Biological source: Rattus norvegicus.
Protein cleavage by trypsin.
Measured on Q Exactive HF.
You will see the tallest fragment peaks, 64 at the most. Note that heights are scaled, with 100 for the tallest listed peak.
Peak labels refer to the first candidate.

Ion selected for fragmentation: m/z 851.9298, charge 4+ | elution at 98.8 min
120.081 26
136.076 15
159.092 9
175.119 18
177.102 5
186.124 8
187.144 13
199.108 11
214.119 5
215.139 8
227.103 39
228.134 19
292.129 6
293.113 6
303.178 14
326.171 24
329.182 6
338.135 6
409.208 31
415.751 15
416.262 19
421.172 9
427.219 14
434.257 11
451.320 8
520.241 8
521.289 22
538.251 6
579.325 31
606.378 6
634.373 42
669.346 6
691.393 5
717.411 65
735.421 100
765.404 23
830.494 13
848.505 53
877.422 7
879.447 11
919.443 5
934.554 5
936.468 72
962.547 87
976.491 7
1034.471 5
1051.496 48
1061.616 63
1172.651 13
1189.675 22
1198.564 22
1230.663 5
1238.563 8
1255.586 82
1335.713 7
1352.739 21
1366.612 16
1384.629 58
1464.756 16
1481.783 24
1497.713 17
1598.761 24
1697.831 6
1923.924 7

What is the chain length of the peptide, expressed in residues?
The peptide is 26 residues long.

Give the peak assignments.
Imm-F 120.081, Imm-Y 136.076, Imm-W 159.092, y1 175.119, int(NV-CO) 186.124, int(LT-CO) 187.144, int(EP-CO) 199.108, int(NV) 214.119, int(LT) 215.139, int(EP) 227.103, int(LN) 228.134, int(QY) 292.129, int(YE) 293.113, y2 303.178, int(PEV) 326.171, int(TLN) 329.182, y3 416.262, int(QYE) 421.172, int(PEVT) 427.219, b1 434.257, int(VQYE) 520.241, b2 521.289, y4 579.325, a3 606.378, b3 634.373, int(PEVTIE) 669.346, b4-H2O 717.411, b4 735.421, y5 765.404, b5-H2O 830.494, b5 848.505, y6 879.447, y7-NH3 919.443, a6 934.554, y7 936.468, b6 962.547, y8-NH3 1034.471, y8 1051.496, b7 1061.616, b8-NH3 1172.651, b8 1189.675, y9 1198.564, y10-NH3 1238.563, y10 1255.586, b9-NH3 1335.713, b9 1352.739, y11-H2O 1366.612, y11 1384.629, b10-NH3 1464.756, b10 1481.783, y12 1497.713, y13 1598.761, y14 1697.831, y16 1923.924

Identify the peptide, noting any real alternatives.
(tmtpro)-ESLTLNVQYEPEVTIEGFDGNWYLQR 0.99

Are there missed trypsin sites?
The peptide contains none.

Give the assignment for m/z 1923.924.
You are looking at y16 at m/z 1923.924, which corresponds to the last 16 residues (PEVTIEGFDGNWYLQR), charge 1+.